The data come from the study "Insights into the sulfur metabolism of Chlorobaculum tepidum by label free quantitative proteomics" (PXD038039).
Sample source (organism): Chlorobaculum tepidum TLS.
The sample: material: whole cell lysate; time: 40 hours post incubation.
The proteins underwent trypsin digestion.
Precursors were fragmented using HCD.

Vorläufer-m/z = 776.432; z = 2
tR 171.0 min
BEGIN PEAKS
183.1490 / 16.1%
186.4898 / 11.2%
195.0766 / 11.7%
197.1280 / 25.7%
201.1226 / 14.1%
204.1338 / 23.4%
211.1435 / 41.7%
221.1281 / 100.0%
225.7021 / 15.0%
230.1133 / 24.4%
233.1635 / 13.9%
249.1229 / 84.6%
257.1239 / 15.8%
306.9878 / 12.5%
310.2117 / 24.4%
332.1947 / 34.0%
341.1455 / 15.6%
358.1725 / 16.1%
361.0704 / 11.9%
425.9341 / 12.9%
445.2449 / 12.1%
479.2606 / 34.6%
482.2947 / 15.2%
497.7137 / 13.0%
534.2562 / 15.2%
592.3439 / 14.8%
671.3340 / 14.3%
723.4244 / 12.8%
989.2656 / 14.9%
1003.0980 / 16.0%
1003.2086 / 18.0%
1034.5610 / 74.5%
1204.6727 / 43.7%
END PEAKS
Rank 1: TFVGLSLQNIFQGK (confidence 0.99)
Modified residues: none
Formula: C72H114N18O20
Explained intensity: 51%
Protein: LPS-assembly protein LptD central domain-containing protein (CT0523, Q8KF09)
Observed mass: 1550.849 Da
Assignments: 201.1226 int. LS, 204.1338 y2, 221.1281 a2, 249.1229 b2, 332.1947 y3, 479.2606 y4, 592.3439 y5, 1034.5610 y9, 1204.6727 y11